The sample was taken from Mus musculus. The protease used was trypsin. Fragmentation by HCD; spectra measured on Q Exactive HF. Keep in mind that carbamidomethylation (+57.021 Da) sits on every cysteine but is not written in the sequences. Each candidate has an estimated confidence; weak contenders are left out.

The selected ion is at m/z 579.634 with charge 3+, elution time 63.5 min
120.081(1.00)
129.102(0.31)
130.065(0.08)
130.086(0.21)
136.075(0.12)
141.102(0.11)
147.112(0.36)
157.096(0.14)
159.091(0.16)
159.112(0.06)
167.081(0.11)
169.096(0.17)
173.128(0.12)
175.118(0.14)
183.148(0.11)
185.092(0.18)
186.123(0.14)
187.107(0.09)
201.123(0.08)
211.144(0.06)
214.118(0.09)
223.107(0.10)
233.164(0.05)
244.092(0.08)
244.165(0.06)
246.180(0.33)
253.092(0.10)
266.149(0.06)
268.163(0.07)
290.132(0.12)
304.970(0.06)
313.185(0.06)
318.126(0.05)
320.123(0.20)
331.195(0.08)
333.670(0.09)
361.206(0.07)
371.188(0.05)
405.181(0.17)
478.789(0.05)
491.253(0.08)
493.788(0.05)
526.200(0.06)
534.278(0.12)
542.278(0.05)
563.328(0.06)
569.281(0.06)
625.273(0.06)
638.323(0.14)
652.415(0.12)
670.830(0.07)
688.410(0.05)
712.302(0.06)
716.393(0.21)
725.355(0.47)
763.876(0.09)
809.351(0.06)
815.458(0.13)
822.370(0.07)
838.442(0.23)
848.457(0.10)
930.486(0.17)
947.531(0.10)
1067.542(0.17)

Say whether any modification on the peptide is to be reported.
Modifications to report: none.

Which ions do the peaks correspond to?
147.11 → y1 +K
246.18 → y2 +V
361.21 → y3 +D
716.39 → y7
815.46 → y8 +V
930.49 → y9 +D
1067.54 → y10 +H
534.28 → y10 2+
670.83 → y12 2+ +SW
763.88 → y14 2+ +SV
211.14 → b2 +IP
129.10 → y1-H2O
130.09 → y1-NH3
183.15 → a2
214.12 → int. VGG
371.19 → int. PSVS
526.20 → int. SWHD
159.09 → imm W

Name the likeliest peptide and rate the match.
IPSVSWHDVGGLQDVK (prob. 99%)
Probable second peptide in the scan: DGFLSFQTSR/2 at m/z 579.28, with y1 175.12, b3 320.12, y4 491.25, y5 638.32, y6 725.36, y7 838.44